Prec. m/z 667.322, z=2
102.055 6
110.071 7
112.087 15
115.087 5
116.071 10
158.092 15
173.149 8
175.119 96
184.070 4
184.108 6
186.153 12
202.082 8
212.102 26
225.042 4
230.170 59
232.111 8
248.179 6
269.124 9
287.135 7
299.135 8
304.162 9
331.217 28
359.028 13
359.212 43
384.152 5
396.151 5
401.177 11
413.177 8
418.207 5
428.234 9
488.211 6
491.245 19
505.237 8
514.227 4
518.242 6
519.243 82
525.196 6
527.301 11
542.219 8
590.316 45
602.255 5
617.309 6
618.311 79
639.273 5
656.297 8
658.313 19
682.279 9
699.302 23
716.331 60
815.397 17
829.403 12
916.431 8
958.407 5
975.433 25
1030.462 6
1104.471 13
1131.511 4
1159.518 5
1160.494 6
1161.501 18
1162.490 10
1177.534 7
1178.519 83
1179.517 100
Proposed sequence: [+229.1629]-EC[+57.0215]VPNSNER
Assignment confidence: 99%
Next best: n/a
PTMs: a TMT 6/10/11-plex tag on the N-terminus and carbamidomethylation on C2; Theoretical neutral mass: 1332.6295 Da; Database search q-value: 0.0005; Protein match: Serotransferrin (TF, Q29443); Protein positions: 531-539; Protein's organism: Bos taurus
Peak annotations:
m/z 102.055: imm. E
m/z 112.087: imm. R-NH3
m/z 158.092: y1-NH3
m/z 175.119: y1
m/z 184.070: int NS-H2O
m/z 184.108: int PN-CO
m/z 202.082: int NS
m/z 212.102: int PN
m/z 230.170: intact tag
m/z 287.135: y2-NH3
m/z 299.135: int PNS
m/z 304.162: y2
m/z 331.217: a1
m/z 359.212: b1
m/z 401.177: y3-NH3
m/z 413.177: int PNSN
m/z 418.207: y3
m/z 488.211: y8^2
m/z 491.245: a2
m/z 505.237: y4
m/z 519.243: b2
m/z 542.219: int PNSNE
m/z 590.316: a3
m/z 602.255: y5-NH3
m/z 618.311: b3
m/z 658.313: p-H2O^2
m/z 699.302: y6-NH3
m/z 716.331: y6
m/z 815.397: y7
m/z 829.403: b5
m/z 916.431: b6
m/z 958.407: y8-NH3
m/z 975.433: y8
m/z 1159.518: b8

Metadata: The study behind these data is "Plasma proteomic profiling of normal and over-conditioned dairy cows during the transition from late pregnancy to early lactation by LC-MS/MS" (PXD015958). Sample origin: Bos taurus. The study asks how the plasma proteome of dairy cows changes during the transition from late pregnancy to early lactation, and whether it differs between over-conditioned (high body condition score) and normal cows. Plasma from 5 cows per group at days -49, +7 and +21 relative to calving was measured by TMT 10plex quantitative proteomics, with a pooled internal standard in each plex. The protease here was trypsin. The measurements were made on Q Exactive Plus.